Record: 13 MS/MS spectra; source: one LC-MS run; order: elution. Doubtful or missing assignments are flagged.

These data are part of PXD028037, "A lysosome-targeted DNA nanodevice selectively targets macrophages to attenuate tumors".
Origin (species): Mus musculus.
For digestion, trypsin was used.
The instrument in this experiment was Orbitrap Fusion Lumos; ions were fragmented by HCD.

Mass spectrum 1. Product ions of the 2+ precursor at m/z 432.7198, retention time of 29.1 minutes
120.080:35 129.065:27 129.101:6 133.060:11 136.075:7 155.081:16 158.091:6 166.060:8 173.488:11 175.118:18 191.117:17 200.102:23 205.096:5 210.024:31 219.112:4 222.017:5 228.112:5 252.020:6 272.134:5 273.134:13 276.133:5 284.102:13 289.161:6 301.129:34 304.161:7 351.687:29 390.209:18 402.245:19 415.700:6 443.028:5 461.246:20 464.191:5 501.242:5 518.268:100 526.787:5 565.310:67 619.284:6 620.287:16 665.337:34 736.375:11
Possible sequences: {"GAAFGAGSAR": 0.99}
Modified residues: none
Formula: C36H57N13O12
Calculated monoisotopic mass: 863.4250 Da
Intensity explained: 50%
Source protein: WAS/WASL-interacting protein family member 1 (Wipf1, Q8K1I7)
Organism: Mus musculus
Annotation:
- 120.080: immonium F
- 129.065: b2
- 158.091: y1-17
- 175.118: y1
- 191.117: internal AF-28
- 200.102: b3
- 205.096: internal FG
- 219.112: internal AF
- 276.133: internal AFG
- 390.209: y4
- 461.246: y5
- 501.242: y6-17
- 518.268: y6
- 619.284: b8
- 665.337: y7
- 736.375: y8

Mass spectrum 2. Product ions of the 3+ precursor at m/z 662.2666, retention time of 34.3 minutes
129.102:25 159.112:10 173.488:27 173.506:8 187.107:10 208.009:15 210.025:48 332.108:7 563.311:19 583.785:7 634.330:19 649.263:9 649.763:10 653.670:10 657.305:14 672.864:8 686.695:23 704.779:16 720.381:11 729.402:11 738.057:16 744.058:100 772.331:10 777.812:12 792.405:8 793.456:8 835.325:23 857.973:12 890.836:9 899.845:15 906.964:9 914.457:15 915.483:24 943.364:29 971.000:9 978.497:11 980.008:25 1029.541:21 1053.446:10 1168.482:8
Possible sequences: {"VSEDEQEDSGHDTMSYR": 0.99}
Modified residues: none
Formula: C78H117N23O36S
Calculated monoisotopic mass: 1983.7752 Da
Intensity explained: 28%
Source protein: Phosphatidylinositol 3,4,5-trisphosphate-dependent Rac exchanger 1 protein (Prex1, Q69ZK0)
Organism: Mus musculus
Annotation:
- 159.112: a2
- 187.107: b2
- 332.108: internal SED
- 649.263: y11^2
- 649.763: y11^2 isotope
- 657.305: y5
- 704.779: y12-17^2
- 772.331: y6
- 777.812: y13^2
- 835.325: y14^2
- 890.836: y15-18^2
- 899.845: y15^2
- 943.364: y16^2
- 1053.446: y9
- 1168.482: y10

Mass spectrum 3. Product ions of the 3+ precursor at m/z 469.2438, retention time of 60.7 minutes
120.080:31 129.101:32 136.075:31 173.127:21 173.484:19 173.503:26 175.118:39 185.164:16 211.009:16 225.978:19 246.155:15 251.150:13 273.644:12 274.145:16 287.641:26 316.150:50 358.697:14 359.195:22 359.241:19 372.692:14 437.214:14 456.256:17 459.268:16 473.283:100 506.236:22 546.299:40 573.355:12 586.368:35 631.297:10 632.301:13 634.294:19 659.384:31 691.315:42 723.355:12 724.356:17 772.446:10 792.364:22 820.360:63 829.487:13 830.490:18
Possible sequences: {"YRADAGGELNLAR": 0.99}
Modified residues: none
Formula: C59H96N20O20
Calculated monoisotopic mass: 1404.7110 Da
Intensity explained: 43%
Source protein: Acyl-coenzyme A thioesterase 2, mitochondrial (Acot2, Q9QYR9)
Organism: Mus musculus
Annotation:
- 136.075: immonium Y
- 175.118: y1
- 246.155: y2
- 359.241: y3
- 456.256: y4-17
- 473.283: y4
- 506.236: b4
- 586.368: y5
- 634.294: b6
- 691.315: b7
- 792.364: a8
- 820.360: b8

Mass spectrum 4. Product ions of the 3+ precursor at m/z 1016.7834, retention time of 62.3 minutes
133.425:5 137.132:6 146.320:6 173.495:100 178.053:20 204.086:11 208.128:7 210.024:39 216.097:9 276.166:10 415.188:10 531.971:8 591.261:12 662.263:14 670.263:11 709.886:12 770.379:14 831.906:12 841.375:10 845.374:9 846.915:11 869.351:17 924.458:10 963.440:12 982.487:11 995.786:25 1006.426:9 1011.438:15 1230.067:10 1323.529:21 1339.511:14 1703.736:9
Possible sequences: {"SQEM[+15.9949]VHLVNKEPSETPDQC[+57.0215]MTADETR": 0.55}
Annotation:
- 216.097: b2
- 276.166: y2
- 591.261: y5
- 662.263: y11^2
- 841.375: b7
- 869.351: y15^2
- 1323.529: y11

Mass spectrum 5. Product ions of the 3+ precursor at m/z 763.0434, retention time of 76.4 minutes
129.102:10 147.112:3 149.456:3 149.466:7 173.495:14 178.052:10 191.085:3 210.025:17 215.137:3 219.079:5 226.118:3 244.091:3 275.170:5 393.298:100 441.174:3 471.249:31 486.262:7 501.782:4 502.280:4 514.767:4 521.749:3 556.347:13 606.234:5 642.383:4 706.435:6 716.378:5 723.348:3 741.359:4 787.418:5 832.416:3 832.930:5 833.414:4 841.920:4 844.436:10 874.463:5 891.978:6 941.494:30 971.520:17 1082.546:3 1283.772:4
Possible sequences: {"M[+15.9949]AGETPELTLEQPPQDASTKK": 0.60}
Annotation:
- 129.102: y1-18
- 147.112: y1
- 191.085: a2
- 219.079: b2
- 486.262: y9^2
- 874.463: y8
- 971.520: y9
- 1082.546: y10-17

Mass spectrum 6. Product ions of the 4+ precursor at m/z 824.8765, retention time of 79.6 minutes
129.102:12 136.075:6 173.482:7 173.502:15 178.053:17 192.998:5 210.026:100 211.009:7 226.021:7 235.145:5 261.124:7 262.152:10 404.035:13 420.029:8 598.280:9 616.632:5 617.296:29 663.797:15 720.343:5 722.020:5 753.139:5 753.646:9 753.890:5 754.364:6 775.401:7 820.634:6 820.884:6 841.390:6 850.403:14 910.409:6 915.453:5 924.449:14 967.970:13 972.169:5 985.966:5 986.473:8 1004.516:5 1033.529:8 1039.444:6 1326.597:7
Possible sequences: {"GSRPMSMYETGSGQKPYLPMGEASHPEESR": 0.90}
Modified residues: none
Formula: C138H214N40O48S3
Calculated monoisotopic mass: 3295.4696 Da
Intensity explained: 33%
Source protein: ARF GTPase-activating protein GIT2 (Git2, Q9JLQ2)
Organism: Mus musculus
Annotation:
- 136.075: immonium Y
- 262.152: y2
- 598.280: b6-18
- 617.296: y5
- 663.797: y12^2
- 720.343: y13^2
- 754.364: y6
- 820.634: precursor-17^4
- 820.884: precursor-17^4 isotope
- 841.390: y7
- 850.403: y15^2
- 910.409: b8
- 985.966: b18^2
- 986.473: b18^2 isotope
- 1039.444: b9
- 1326.597: y12

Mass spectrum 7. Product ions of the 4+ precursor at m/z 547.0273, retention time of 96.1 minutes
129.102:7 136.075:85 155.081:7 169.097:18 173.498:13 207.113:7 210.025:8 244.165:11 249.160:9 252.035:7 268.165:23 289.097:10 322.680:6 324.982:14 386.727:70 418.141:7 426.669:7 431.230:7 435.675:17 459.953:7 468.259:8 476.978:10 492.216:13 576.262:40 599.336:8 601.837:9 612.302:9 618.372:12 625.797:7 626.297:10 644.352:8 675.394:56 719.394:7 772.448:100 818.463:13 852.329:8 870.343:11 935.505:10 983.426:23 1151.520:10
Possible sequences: {"C[+57.0215]QEEVSHIPAVYPGAFRPK": 0.99}
Modified residues: carbamidomethylation on C1
Formula: C98H149N27O28S
Calculated monoisotopic mass: 2184.0786 Da
Intensity explained: 82%
Source protein: H-2 class II histocompatibility antigen gamma chain (Cd74, P04441)
Organism: Mus musculus
Annotation:
- 129.102: y1-18
- 136.075: immonium Y
- 155.081: internal PG
- 169.097: internal PA
- 244.165: y2
- 268.165: internal PAV
- 289.097: b2
- 386.727: y7^2
- 418.141: b3
- 426.669: b7-18^2
- 431.230: internal PAVY
- 435.675: b7^2
- 468.259: y8^2
- 492.216: b8^2
- 576.262: b10^2
- 601.837: y11^2
- 618.372: y5
- 625.797: b11^2
- 626.297: b11^2 isotope
- 675.394: y6
- 772.448: y7
- 852.329: b7-18
- 870.343: b7
- 935.505: y8
- 983.426: b8
- 1151.520: b10

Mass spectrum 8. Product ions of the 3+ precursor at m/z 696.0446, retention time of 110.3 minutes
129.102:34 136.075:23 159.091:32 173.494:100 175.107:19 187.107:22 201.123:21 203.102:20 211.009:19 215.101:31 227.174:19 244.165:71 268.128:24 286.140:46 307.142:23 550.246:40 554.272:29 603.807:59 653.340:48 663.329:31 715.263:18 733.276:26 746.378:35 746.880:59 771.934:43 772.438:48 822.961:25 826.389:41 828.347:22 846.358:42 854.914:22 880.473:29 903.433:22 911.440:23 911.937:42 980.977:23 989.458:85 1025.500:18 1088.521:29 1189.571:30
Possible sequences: {"VDIDTPQVDVHGPDLKIPK": 0.60}
Annotation:
- 129.102: y1-18
- 187.107: a2
- 215.101: b2
- 244.165: y2
- 771.934: y14^2
- 772.438: y14^2 isotope

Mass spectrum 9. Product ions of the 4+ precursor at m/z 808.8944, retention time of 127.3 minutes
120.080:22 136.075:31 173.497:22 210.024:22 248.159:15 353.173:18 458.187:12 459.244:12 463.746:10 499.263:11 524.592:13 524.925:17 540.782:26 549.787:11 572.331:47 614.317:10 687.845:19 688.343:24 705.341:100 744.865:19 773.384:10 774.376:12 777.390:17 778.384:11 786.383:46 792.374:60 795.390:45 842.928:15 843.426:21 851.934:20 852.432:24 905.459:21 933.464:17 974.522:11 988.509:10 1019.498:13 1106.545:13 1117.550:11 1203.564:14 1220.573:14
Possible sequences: {"HALHIPQEATFENTLYFNSNLSPGTSDTK": 0.99}
Modified residues: none
Formula: C143H214N38O48
Calculated monoisotopic mass: 3231.5473 Da
Intensity explained: 83%
Source protein: Macrophage mannose receptor 1 (Mrc1, Q61830)
Organism: Mus musculus
Annotation:
- 120.080: immonium F
- 136.075: immonium Y
- 248.159: y2
- 353.173: y7^2
- 458.187: internal PGTSD
- 459.244: b4
- 463.746: b8^2
- 499.263: b9^2
- 540.782: b10-18^2
- 549.787: b10^2
- 572.331: b5
- 614.317: b11-18^2
- 687.845: b12^2
- 688.343: b12^2 isotope
- 705.341: y7
- 744.865: b13^2
- 774.376: y8-18
- 786.383: b14-18^2
- 792.374: y8
- 795.390: b14^2
- 842.928: b15-18^2
- 843.426: b22^3
- 851.934: b15^2
- 852.432: b15^2 isotope
- 905.459: y9
- 933.464: b16^2
- 1019.498: y10
- 1106.545: y11
- 1203.564: y12-17
- 1220.573: y12

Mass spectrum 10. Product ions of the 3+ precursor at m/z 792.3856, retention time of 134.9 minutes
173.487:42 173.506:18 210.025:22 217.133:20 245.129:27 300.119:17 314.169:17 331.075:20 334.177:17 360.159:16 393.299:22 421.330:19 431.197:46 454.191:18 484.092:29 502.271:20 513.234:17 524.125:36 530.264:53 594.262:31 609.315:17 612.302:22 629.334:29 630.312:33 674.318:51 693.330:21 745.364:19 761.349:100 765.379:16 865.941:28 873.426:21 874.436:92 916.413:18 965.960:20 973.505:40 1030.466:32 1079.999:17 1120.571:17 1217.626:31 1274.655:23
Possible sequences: {"VSESNLPSDATGPFVLSGYSGYK": 0.90}
Modified residues: none
Formula: C106H159N25O37
Calculated monoisotopic mass: 2374.1329 Da
Intensity explained: 40%
Source protein: WD repeat-containing protein 91 (Wdr91, Q7TMQ7)
Organism: Mus musculus
Annotation:
- 300.119: internal PSD
- 609.315: y11^2
- 612.302: b6-18
- 630.312: b6
- 674.318: y6
- 761.349: y7
- 873.426: y17^2
- 874.436: y8
- 973.505: y9
- 1120.571: y10
- 1217.626: y11
- 1274.655: y12

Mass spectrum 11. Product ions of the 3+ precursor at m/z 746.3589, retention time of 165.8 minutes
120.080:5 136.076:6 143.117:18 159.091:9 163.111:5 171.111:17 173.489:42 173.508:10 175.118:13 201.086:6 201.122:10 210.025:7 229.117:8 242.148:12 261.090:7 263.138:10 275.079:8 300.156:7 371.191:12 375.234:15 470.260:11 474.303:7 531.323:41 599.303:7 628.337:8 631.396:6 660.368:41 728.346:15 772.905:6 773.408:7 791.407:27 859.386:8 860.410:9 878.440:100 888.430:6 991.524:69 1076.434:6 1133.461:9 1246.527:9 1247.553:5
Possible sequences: {"AVAEVEEMC[+57.0215]NILSMEGVTVR": 0.99}
Modified residues: carbamidomethylation on C9
Formula: C92H157N25O33S3
Calculated monoisotopic mass: 2236.0538 Da
Intensity explained: 75%
Source protein: Glycine amidinotransferase, mitochondrial (Gatm, Q9D964)
Organism: Mus musculus
Annotation:
- 143.117: a2
- 171.111: b2
- 175.118: y1
- 201.086: internal AE
- 201.122: internal LS
- 229.117: internal EV
- 242.148: b3
- 261.090: internal EM
- 275.079: internal C[+57.0215]N
- 300.156: internal VAE
- 371.191: b4
- 375.234: y3
- 470.260: b5
- 474.303: y4
- 531.323: y5
- 599.303: b6
- 660.368: y6
- 728.346: b7
- 791.407: y7
- 859.386: b8
- 878.440: y8
- 991.524: y9
- 1133.461: b10

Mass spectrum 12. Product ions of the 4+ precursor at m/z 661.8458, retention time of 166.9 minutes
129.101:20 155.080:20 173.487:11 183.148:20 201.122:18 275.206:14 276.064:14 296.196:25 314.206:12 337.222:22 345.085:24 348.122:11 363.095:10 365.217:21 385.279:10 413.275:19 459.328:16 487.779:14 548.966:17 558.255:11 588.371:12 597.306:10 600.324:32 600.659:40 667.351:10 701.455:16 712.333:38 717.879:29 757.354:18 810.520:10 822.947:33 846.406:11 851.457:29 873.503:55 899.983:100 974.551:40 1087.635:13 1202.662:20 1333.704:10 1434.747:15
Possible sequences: {"LSLVC[+57.0215]DSAPGPITMDLTGDLEALKK": 0.99}
Modified residues: carbamidomethylation on C5
Formula: C114H194N28O39S2
Calculated monoisotopic mass: 2643.3499 Da
Intensity explained: 88%
Source protein: Rho GDP-dissociation inhibitor 2 (Arhgdib, Q61599)
Organism: Mus musculus
Annotation:
- 129.101: y1-18
- 155.080: internal PG
- 201.122: b2
- 275.206: y2
- 276.064: internal C[+57.0215]D
- 296.196: b3-18
- 314.206: b3
- 345.085: internal C[+57.0215]DS-18
- 348.122: internal TMD
- 363.095: internal C[+57.0215]DS
- 365.217: internal PGPI
- 385.279: a4
- 413.275: b4
- 459.328: y4
- 487.779: y9^2
- 548.966: y15^3
- 558.255: internal PITMD
- 588.371: y5
- 597.306: internal PGPITM
- 600.324: y17^3
- 600.659: y17^3 isotope
- 667.351: y12^2
- 701.455: y6
- 717.879: y13^2
- 757.354: b7-18
- 822.947: y15^2
- 846.406: b8
- 851.457: y16^2
- 873.503: y8
- 899.983: y17^2
- 974.551: y9
- 1087.635: y10
- 1202.662: y11
- 1333.704: y12
- 1434.747: y13

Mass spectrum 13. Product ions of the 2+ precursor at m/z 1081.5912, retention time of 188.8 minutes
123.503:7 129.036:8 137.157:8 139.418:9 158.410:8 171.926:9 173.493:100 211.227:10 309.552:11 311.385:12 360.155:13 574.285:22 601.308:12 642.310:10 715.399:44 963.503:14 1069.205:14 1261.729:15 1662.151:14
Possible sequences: {"TPDFLQTVAIITFPLETQK": 0.60}
Annotation:
- 360.155: internal PDF
- 574.285: b5
- 601.308: y5-17
- 715.399: y6
- 963.503: y8